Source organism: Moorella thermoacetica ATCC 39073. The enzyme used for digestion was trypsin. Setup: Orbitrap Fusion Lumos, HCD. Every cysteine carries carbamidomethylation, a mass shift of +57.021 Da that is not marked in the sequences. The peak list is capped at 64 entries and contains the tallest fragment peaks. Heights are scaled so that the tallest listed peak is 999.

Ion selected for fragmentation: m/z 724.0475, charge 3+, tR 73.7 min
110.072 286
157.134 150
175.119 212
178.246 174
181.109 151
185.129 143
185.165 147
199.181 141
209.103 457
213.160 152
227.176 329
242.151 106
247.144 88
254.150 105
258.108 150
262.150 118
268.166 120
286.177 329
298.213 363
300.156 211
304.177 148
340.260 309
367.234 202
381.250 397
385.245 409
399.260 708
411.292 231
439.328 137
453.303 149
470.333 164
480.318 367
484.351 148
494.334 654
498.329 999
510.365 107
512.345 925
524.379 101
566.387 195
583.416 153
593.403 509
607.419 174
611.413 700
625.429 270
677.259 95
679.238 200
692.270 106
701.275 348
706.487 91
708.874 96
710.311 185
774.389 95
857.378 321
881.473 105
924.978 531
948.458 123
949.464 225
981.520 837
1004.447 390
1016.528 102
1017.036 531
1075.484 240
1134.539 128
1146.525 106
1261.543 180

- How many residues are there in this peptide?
  19 residues long.

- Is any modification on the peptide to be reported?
  No modifications to list.

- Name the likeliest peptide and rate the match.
  HAISTIMPFRPVNLMAESR
Assignment confidence: very strong, 99%

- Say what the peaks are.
  - 981.52: y17 2+
- 924.98: y16 2+
- 1017.04: y18 2+
- 209.10: b2
- 110.07: imm. H
- 175.12: y1
- 181.11: a2
- 304.18: b3-H2O
- 262.15: y2
- 1016.53: y9
- 708.87: y12 2+
- 774.39: y13 2+
Looks chimeric with: LADAAFFYQEDR (2+, m/z 723.34): b2 185.13, b3 300.16, y5 710.31, y6 857.38, y7 1004.45, y8 1075.48, y9 1146.53, y10 1261.54